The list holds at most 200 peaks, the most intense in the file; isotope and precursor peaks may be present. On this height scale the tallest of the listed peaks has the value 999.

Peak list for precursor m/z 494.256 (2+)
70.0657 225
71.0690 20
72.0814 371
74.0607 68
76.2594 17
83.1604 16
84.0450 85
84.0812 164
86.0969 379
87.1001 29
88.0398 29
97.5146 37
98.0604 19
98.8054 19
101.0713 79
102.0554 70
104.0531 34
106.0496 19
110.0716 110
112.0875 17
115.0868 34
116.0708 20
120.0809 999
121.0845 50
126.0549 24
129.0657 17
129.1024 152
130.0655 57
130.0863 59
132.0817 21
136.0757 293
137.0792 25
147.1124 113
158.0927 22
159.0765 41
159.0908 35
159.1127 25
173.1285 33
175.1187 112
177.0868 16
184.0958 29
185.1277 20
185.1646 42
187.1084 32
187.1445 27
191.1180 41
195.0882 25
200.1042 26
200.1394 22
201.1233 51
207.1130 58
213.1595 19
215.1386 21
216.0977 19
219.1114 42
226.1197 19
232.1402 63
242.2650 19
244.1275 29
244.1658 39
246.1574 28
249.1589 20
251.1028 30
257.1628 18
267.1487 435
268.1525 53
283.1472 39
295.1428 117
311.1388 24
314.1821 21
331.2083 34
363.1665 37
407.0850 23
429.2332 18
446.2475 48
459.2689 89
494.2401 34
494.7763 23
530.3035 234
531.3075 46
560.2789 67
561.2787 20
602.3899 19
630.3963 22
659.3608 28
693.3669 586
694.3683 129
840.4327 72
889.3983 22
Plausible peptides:
1) FFYAQVGR (99%)
PTMs: none; Share of listed intensity explained: 58%; Bonds covered: 7 of 7; Protein: Phragmoplastin DRP1C (DRP1C, Q8LF21); Protein's organism: Arabidopsis thaliana; Measured neutral mass: 986.497 Da; Cleavage: one end was not made by the enzyme; Order not fixed by the main ion series: none
Interpreted peaks: {"72.08": "immonium V", "84.05": "immonium Q-NH3", "101.07": "immonium Q", "112.09": "immonium R-NH3", "120.08": "immonium F", "121.08": "immonium F 13C", "136.08": "immonium Y", "137.08": "immonium Y 13C", "158.09": "y1-NH3+", "175.12": "y1+", "200.10": "int AQ", "232.14": "y2+", "267.15": "a2+", "268.15": "a2+ 13C", "295.14": "b2+", "311.14": "int FY", "314.18": "y3-NH3+", "331.21": "y3+", "363.17": "int YAQ", "459.27": "y4+", "530.30": "y5+", "531.31": "y5+ 13C", "693.37": "y6+", "694.37": "y6+ 13C", "840.43": "y7+"}

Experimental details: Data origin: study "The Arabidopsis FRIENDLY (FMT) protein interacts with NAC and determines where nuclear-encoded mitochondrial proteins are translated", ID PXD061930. Taxonomy: Arabidopsis thaliana. The protease used was trypsin. Instrument of acquisition: Q Exactive Plus.